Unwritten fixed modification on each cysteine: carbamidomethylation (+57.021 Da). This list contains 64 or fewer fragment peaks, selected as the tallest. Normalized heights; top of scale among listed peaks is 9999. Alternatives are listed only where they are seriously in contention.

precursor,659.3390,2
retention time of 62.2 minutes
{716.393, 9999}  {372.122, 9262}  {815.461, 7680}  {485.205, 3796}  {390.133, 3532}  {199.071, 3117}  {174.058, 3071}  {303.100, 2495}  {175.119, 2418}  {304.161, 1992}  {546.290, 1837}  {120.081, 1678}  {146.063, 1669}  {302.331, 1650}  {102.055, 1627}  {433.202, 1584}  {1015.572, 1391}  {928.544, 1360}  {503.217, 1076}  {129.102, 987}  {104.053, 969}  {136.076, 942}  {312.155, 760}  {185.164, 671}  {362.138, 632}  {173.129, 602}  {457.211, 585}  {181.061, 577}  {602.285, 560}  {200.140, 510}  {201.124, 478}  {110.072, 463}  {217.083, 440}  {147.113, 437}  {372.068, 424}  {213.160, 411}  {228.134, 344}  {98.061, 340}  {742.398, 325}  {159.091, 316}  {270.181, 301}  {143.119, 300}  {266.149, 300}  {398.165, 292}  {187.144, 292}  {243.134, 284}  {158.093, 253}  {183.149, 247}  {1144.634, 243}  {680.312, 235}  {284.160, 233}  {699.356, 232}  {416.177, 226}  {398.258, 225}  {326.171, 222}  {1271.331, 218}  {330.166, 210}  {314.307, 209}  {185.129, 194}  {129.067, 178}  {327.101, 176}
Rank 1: [Acetyl]-MESLVGLIEER [near certain, 99%]
Modified residues: acetylation on the N-terminus
Chemical formula: C56H96N14O20S
Share of listed intensity explained: 83%
Observed mass: 1316.663 Da
Residues the ladder does not order: G6-L7
Assigned peaks:
| m/z | ion |
|---|---|
| 102.06 | imm(E) |
| 104.05 | imm(M) |
| 146.06 | a1 |
| 158.09 | y1-NH3 |
| 173.13 | internal-SL-CO |
| 174.06 | b1 |
| 175.12 | y1 |
| 185.16 | internal-LV-CO |
| 199.07 | internal-ES-H2O |
| 201.12 | internal-SL |
| 213.16 | internal-LV |
| 217.08 | internal-ES |
| 243.13 | internal-IE |
| 270.18 | internal-LVG |
| 303.10 | b2 |
| 304.16 | y2 |
| 312.16 | internal-ESL-H2O |
| 330.17 | internal-ESL |
| 362.14 | a3 |
| 372.12 | b3-H2O |
| 390.13 | b3 |
| 416.18 | y3-NH3 |
| 433.20 | y3 |
| 485.21 | b4-H2O |
| 503.22 | b4 |
| 546.29 | y4 |
| 602.29 | b5 |
| 716.39 | y6 |
| 815.46 | y7 |
| 928.54 | y8 |
| 1015.57 | y9 |

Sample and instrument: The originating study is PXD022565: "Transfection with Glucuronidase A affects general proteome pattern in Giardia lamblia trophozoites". Sample organism: Giardia duodenalis assemblage B. The study tests how stable transfection with a plasmid expressing a foreign gene (E. coli glucuronidase A, GusA, with a puromycin resistance marker) changes the whole proteome of Giardia lamblia WBC6 trophozoites. Untransfected and GusA-transfected trophozoites were compared by label-free shotgun proteomics with three biological replicates each and three repeat injections. The sample: strain: WBC6; material: trophozoites; genotype: wild type (untransfected); medium: modified TYI-S-33. The protease used was trypsin. The measurements used Q Exactive HF as the mass spectrometer and HCD for fragmentation.